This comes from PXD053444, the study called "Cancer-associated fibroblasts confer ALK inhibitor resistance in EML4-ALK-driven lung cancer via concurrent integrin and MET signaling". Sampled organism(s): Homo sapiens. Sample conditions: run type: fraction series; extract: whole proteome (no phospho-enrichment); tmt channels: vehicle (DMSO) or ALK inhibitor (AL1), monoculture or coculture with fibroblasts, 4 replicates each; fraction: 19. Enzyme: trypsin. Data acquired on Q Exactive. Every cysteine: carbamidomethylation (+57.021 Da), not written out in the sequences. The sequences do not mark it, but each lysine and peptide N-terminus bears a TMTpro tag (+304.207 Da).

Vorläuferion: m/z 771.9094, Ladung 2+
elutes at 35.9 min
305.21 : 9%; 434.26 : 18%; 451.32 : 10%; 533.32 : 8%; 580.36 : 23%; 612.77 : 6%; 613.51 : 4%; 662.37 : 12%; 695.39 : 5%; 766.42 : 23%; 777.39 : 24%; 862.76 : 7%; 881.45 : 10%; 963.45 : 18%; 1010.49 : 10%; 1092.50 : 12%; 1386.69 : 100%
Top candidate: EVEDADEK (prob. 99%)
PTMs: only the fixed ones; Calculated mass: 1541.8070 Da; Precursor mass error: -1.8 ppm; Bond coverage: 7 of 7; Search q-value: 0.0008; Source protein: 17S U2 SnRNP complex component HTATSF1 (HTATSF1, O43719); Residues: 688-695; Organism: Homo sapiens
Fragment matches: 305.21 tag ion, 434.26 b1, 451.32 y1, 533.32 b2, 580.36 y2, 662.37 b3, 695.39 y3, 766.42 y4, 777.39 b4, 881.45 y5, 963.45 b6, 1010.49 y6, 1092.50 b7